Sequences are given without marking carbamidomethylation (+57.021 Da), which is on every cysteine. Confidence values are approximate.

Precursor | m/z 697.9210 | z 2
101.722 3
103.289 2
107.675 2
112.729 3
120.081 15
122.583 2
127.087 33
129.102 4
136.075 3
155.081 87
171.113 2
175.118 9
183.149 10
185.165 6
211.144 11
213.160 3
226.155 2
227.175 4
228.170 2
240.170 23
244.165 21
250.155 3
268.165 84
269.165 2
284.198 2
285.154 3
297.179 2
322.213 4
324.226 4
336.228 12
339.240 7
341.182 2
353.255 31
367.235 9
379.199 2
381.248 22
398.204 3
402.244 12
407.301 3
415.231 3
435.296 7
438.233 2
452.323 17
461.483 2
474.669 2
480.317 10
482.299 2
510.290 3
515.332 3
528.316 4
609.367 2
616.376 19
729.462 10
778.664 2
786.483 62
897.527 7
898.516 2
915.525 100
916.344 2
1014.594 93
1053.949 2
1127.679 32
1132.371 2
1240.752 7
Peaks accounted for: y1 175.12; y4 402.24; y5 515.33; y6 616.38; y7 729.46; y8 786.48; y9 915.53; y10 1014.59; y11 1127.68; y12 1240.75; b2 155.08; b3 268.17; b4 381.25; b5 480.32; b6 609.37; b3-H2O 250.16; a2 127.09; a3 240.17; a4 353.26; a5 452.32; internal-GL 171.11; internal-PL-CO 183.15; internal-LV-CO 185.17; internal-PL 211.14; internal-LV 213.16; internal-LL 227.18; internal-PLL 324.23
First choice: GPLLVQ[+0.9840]GLTLGGLR
ID confidence: 99%
Elemental formula: C63H111N17O18 | Precursor mass error: -1.3 ppm | Share of listed intensity explained: 82% | Bonds covered: 10 of 13 | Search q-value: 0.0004 | Source protein: Profilin (PFN1, A0A674GL26) | Residues: 57-70 | Observed mass: 1393.827 Da | Order not fixed by the main ion series: G1-P2, G11-L13

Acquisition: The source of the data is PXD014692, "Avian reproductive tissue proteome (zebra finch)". In terms of species, the sample is from Taeniopygia guttata. Sample details: run type: fraction series; extract: RIPA buffer protein extract, SDS-PAGE in-gel tryptic digest. Proteins were digested with trypsin. Instrument: Q Exactive; fragmentation: HCD.